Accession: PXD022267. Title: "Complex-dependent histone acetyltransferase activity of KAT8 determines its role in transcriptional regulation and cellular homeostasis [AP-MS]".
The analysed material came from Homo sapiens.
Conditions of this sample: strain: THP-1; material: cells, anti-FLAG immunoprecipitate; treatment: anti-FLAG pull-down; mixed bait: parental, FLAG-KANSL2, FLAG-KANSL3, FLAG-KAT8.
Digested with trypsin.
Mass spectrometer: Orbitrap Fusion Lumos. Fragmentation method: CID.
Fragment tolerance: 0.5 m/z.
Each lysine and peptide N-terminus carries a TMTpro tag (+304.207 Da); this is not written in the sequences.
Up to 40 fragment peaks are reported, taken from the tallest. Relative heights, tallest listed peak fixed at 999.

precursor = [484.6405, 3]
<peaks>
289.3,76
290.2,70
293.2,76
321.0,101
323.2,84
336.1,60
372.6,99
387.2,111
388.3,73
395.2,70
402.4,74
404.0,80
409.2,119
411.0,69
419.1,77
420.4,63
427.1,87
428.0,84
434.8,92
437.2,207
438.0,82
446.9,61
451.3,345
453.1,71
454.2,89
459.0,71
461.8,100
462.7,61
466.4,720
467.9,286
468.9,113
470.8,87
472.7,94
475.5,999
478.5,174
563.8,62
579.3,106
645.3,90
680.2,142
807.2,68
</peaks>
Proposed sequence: LVQVEQK 40%; VLQDQLK 25%; NLIDLQK 25%
Labelled peaks, assuming the first:
<peaks>
289.3,76 <unknown>
290.2,70 <unknown>
293.2,76 <unknown>
321.0,101 <unknown>
323.2,84 <unknown>
336.1,60 <unknown>
372.6,99 <b4++>
387.2,111 <unknown>
388.3,73 <unknown>
395.2,70 <y4-H2O++>
402.4,74 <unknown>
404.0,80 <y4++>
409.2,119 <unknown>
411.0,69 <unknown>
419.1,77 <unknown>
420.4,63 <unknown>
427.1,87 <unknown>
428.0,84 <unknown>
434.8,92 <unknown>
437.2,207 <b5++>
438.0,82 <unknown>
446.9,61 <unknown>
451.3,345 <y1>
453.1,71 <unknown>
454.2,89 <unknown>
459.0,71 <unknown>
461.8,100 <unknown>
462.7,61 <unknown>
466.4,720 <unknown>
467.9,286 <unknown>
468.9,113 <unknown>
470.8,87 <unknown>
472.7,94 <unknown>
475.5,999 <unknown>
478.5,174 <unknown>
563.8,62 <unknown>
579.3,106 <y2>
645.3,90 <b3>
680.2,142 <unknown>
807.2,68 <unknown>
</peaks>